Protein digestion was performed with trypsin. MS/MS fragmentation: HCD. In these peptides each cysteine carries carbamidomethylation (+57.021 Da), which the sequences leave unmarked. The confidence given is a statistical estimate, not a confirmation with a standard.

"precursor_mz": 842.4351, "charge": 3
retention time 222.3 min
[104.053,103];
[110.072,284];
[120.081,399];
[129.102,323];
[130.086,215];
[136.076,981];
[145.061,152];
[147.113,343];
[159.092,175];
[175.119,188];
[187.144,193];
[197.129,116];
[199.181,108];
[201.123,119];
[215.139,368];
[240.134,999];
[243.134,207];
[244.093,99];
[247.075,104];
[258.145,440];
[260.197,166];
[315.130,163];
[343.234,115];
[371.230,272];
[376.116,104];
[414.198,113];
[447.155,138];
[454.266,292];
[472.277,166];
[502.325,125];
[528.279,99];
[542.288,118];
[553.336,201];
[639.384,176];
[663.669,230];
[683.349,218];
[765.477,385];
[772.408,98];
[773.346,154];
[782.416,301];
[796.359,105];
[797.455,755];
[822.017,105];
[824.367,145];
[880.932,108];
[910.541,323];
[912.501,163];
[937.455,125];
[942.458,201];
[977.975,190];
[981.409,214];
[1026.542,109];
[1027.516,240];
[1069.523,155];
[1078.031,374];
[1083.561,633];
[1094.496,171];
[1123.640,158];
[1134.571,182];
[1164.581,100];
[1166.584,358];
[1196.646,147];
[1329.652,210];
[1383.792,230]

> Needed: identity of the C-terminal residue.
K, lysine.

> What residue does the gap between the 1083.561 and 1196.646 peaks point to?
The step is 113.085; leucine or isoleucine (L/I) has residue mass 113.084 and matches it.

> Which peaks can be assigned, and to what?
110.07 Imm-H, 129.10 y1-H2O, 130.09 y1-NH3, 136.08 Imm-Y, 145.06 b1, 147.11 y1, 159.09 Imm-W, 187.14 y3++, 197.13 IT-H2O internal, 201.12 TV internal, 215.14 IT internal, 240.13 b2-H2O, 243.13 EI internal, 258.15 b2, 260.20 y2, 343.23 a3, 371.23 b3, 454.27 b4-H2O, 472.28 b4, 502.33 y4, 542.29 y9++, 553.34 b5-H2O, 639.38 y5, 912.50 y7, 942.46 y16++, 977.98 y17++, 1026.54 y8, 1027.52 y18++, 1069.52 y19-NH3++, 1078.03 y19++, 1083.56 y9, 1134.57 y20++, 1166.58 b11, 1196.65 y10, 1329.65 b12

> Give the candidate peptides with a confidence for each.
[Carbamyl]-TLITVAHTDGNYLGNSWHEILK
Confidence in the match: firm, 99%
Probable co-eluting peptide: DMEALNVLPPDVLTR, 2+, precursor 841.95. Ions: 175.12 y1, 247.08 b2, 376.12 b3, 447.16 b4, 773.35 b7, 797.46 y7, 910.54 y8